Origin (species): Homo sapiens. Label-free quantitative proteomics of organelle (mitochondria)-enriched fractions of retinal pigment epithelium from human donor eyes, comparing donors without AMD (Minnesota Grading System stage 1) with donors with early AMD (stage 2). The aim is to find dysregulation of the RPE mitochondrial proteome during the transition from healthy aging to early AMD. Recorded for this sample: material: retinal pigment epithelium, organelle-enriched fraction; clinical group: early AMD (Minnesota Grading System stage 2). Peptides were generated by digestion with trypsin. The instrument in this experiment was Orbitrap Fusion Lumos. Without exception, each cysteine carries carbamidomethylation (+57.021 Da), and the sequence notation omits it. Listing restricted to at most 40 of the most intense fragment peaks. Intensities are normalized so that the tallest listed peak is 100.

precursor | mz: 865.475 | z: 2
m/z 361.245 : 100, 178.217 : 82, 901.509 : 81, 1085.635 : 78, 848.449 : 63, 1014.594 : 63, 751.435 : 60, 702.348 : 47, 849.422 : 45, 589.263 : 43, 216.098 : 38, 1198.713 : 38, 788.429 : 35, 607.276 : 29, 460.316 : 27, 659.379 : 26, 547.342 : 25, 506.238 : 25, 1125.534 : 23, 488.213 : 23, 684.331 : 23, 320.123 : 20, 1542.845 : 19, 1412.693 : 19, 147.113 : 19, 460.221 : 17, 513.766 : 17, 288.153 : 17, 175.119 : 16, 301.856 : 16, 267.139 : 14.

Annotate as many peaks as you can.
y1 (175.12); y7 (659.38); y8 (788.43); y9 (901.51); y10 (1014.59); y11 (1085.64); y12 (1198.71); b2 (216.10)

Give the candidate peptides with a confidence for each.
  SQTNTLAIIESGGGILR (confidence 99%)

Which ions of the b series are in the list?
b2.

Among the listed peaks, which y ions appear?
y1, y7, y8, y9, y10, y11 and y12.

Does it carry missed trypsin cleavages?
None were missed.

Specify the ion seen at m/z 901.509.
m/z 901.509 is due to y9, that is, the last 9 residues (IESGGGILR), charge 1+.